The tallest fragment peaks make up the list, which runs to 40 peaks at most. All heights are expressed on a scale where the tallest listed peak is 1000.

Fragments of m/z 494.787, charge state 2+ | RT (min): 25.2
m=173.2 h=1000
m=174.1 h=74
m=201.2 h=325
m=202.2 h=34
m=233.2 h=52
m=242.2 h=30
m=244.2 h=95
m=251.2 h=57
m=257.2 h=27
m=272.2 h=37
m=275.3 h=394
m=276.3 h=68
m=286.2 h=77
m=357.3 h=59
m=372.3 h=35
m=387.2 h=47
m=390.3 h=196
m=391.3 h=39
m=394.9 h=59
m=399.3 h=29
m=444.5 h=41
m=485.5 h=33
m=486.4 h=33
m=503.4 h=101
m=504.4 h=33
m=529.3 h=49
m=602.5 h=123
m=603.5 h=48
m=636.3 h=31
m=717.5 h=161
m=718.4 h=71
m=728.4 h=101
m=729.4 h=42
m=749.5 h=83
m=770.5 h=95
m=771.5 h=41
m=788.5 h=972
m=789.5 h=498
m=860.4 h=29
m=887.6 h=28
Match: TVADVLN(+0.98)KK (confident)
Mods: deamidation on N7 | Formula: C43H77N11O15 | Bonds covered: 7 of 8 | Observed mass: 987.559 Da
Fragment assignments: 173.2 is a2+; 201.2 is b2+; 244.2 is a3+; 257.2 is y2-H2O+; 272.2 is b3+; 275.3 is y2+; 372.3 is y3-H2O+; 387.2 is b4+; 390.3 is y3+; 391.3 is y3+ isotope; 394.9 is y7++; 444.5 is y8++; 503.4 is y4+; 504.4 is y4+ isotope; 602.5 is y5+; 603.5 is y5+ isotope; 717.5 is y6+; 718.4 is y6+ isotope; 770.5 is y7-H2O+; 788.5 is y7+; 789.5 is y7+ isotope; 887.6 is y8+

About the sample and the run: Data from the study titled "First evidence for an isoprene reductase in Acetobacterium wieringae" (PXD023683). Proteins were proteolysed with trypsin. Which instrument and fragmentation? Orbitrap Fusion Lumos and HCD. MS2 resolution: low (0.5 m/z tolerance).